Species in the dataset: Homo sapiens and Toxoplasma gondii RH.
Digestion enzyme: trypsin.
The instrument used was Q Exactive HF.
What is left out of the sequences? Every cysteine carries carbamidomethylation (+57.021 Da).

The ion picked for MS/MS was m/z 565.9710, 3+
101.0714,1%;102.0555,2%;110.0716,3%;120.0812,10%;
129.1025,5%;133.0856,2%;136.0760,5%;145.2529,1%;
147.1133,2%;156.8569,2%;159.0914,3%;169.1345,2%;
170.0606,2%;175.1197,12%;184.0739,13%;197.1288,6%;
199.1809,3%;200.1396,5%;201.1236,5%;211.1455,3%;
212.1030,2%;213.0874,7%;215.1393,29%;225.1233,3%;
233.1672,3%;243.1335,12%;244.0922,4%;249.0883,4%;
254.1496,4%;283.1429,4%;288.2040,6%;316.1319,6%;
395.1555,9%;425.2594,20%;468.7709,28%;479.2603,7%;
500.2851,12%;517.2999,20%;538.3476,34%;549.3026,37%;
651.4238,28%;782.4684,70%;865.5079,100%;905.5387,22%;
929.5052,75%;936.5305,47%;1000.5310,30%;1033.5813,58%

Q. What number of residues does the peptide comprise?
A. Residues: 14.

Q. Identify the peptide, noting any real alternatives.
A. ELLENPAM[Oxidation]MLLHLR
Estimated confidence: probable
Runners-up: nothing close

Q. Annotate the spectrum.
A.
ion	m/z
a1+	102.0555
immonium H	110.0716
y1+	175.1197
internal NP	212.1030
a2+	215.1393
b2-H2O+	225.1233
b2+	243.1335
internal EN	244.0922
y2+	288.2040
internal PAM[Oxidation]	316.1319
y3+	425.2594
y9-CH4SO++	517.2999
y4+	538.3476
y9++	549.3026
y5+	651.4238
y6+	782.4684
y7-CH4SO+	865.5079
y7+	929.5052
y8+	1000.5310

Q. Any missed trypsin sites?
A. No site was missed.

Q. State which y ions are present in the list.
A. y1, y2, y3, y4, y5, y6, y7, y8 and y9.

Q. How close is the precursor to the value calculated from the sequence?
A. theoretical_mz=565.9689; error=+3.8 ppm.

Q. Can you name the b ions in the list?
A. b2.